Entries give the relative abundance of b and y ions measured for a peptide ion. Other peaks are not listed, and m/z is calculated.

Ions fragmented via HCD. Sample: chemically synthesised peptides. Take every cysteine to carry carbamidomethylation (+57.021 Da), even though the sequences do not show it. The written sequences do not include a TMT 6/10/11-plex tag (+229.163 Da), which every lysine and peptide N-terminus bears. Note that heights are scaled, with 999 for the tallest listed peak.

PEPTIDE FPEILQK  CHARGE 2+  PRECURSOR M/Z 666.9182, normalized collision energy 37
{376.276, 539} y1+
{377.239, 999} b1+
{474.291, 20} b2+
{478.803, 70} y6++
{504.334, 420} y2+
{603.334, 230} b3+
{617.418, 420} y3+
{716.418, 180} b4+
{730.502, 170} y4+
{829.502, 120} b5+
{859.545, 50} y5+
{956.598, 779} y6+

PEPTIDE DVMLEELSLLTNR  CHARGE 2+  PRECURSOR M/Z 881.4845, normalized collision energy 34
{175.119, 450} y1+
{345.197, 999} b1+
{444.266, 529} b2+
{575.306, 789} b3+
{688.390, 410} b4+
{703.410, 210} y6+
{816.494, 599} y7+
{817.433, 500} b5+
{945.536, 360} y8+
{946.475, 769} b6+
{1059.559, 200} b7+
{1074.579, 320} y9+
{1146.591, 410} b8+
{1187.663, 420} y10+
{1318.703, 380} y11+
{1417.772, 410} y12+

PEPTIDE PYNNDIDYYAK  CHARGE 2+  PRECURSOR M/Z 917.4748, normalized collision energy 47
{327.223, 120} b1+
{376.276, 969} y1+
{447.313, 699} y2+
{490.286, 599} b2+
{604.329, 500} b3+
{610.376, 320} y3+
{718.372, 210} b4+
{773.440, 240} y4+
{833.399, 999} b5+
{888.466, 90} y5+
{1061.510, 400} b7+

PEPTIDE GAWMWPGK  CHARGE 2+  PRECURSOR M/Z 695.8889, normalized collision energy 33
{287.192, 90} b1+
{358.229, 230} b2+
{376.276, 110} y1+
{433.297, 60} y2+
{530.350, 999} y3+
{544.308, 310} b3+
{675.349, 519} b4+
{716.429, 350} y4+
{847.470, 130} y5+
{861.428, 360} b5+
{1015.502, 20} b7+
{1033.549, 100} y6+
{1104.586, 30} y7+

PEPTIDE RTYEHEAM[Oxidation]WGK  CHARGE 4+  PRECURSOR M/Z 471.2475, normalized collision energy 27
{217.152, 20} y2++
{306.166, 10} b5+++
{310.192, 80} y3++
{349.180, 180} b6+++
{372.859, 529} b7+++
{376.276, 250} y1+
{383.710, 100} y4++
{390.216, 30} b4++
{421.871, 799} b8+++
{433.297, 999} y2+
{458.746, 220} b5++
{483.898, 80} b9+++
{502.905, 50} b10+++
{523.267, 310} b6++
{558.785, 659} b7++
{619.377, 559} y3+
{632.303, 659} b8++
{766.412, 20} y4+

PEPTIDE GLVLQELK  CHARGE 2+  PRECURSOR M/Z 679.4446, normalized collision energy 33
{287.192, 260} b1+
{376.276, 769} y1+
{400.276, 789} b2+
{489.360, 519} y2+
{499.344, 999} b3+
{612.428, 519} b4+
{618.402, 390} y3+
{740.487, 320} b5+
{746.461, 519} y4+
{859.545, 599} y5+
{869.529, 400} b6+
{958.613, 280} y6+
{982.613, 210} b7+
{1071.698, 80} y7+

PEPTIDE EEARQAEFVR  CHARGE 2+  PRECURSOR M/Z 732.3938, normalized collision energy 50
{175.119, 999} y1+
{274.187, 90} y2+
{359.213, 350} b1+
{421.256, 190} y3+
{422.230, 20} b5++
{457.748, 20} b6++
{488.255, 450} b2+
{488.770, 10} y8++
{522.270, 80} b7++
{550.298, 50} y4+
{559.292, 270} b3+
{621.336, 90} y5+
{715.394, 170} b4+
{749.394, 80} y6+
{914.489, 20} b6+
{1043.532, 50} b7+

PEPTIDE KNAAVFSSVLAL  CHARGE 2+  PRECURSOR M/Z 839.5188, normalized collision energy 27
{203.139, 10} y2+
{316.223, 20} y3+
{545.345, 60} b6++
{588.861, 70} b7++
{589.356, 20} y6+
{632.377, 340} b8++
{681.911, 699} b9++
{738.453, 999} b10++
{773.971, 649} b11++
{843.545, 20} b4+
{942.614, 30} b5+
{1089.682, 20} b6+
{1176.714, 10} b7+
{1263.746, 20} b8+
{1362.815, 20} b9+

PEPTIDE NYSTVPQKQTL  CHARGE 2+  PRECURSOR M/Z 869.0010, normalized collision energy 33
{344.213, 259} b1+
{507.276, 185} b2+
{594.308, 148} b3+
{688.901, 259} b8++
{695.356, 370} b4+
{718.466, 111} y4+
{752.930, 333} b9++
{794.425, 629} b5+
{803.454, 222} b10++
{846.525, 37} y5+
{943.577, 999} y6+
{1042.646, 74} y7+
{1143.693, 74} y8+
{1230.725, 111} y9+
{1393.789, 37} y10+

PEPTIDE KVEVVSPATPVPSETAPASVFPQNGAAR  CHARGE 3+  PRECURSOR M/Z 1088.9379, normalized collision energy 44
{175.119, 200} y1+
{246.156, 30} y2+
{294.218, 60} b1++
{317.193, 30} y3+
{343.752, 60} b2++
{357.188, 50} y7++
{374.215, 100} y4+
{408.273, 999} b3++
{457.807, 549} b4++
{488.258, 70} y5+
{507.342, 410} b5++
{550.858, 470} b6++
{587.428, 579} b1+
{599.384, 70} b7++
{616.316, 30} y6+
{634.903, 130} b8++
{685.426, 30} b9++
{686.497, 260} b2+
{713.369, 370} y7+
{815.539, 959} b3+
{860.437, 180} y8+
{914.608, 599} b4+
{959.506, 70} y9+
{1013.676, 400} b5+
{1046.538, 90} y10+
{1100.708, 270} b6+
{1117.575, 60} y11+
{1214.628, 450} y12+
{1268.798, 60} b8+
{1285.665, 90} y13+
{1369.846, 30} b9+
{1386.712, 80} y14+
{1602.787, 20} y16+
{1699.840, 90} y17+

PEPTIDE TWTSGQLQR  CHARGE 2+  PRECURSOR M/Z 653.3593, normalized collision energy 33
{175.119, 999} y1+
{303.178, 70} y2+
{331.218, 729} b1+
{416.262, 70} y3+
{517.297, 340} b2+
{601.342, 90} y5+
{618.345, 350} b3+
{688.374, 240} y6+
{705.377, 240} b4+
{762.398, 200} b5+
{789.421, 410} y7+
{890.457, 709} b6+
{975.501, 569} y8+
{1003.541, 290} b7+
{1131.600, 210} b8+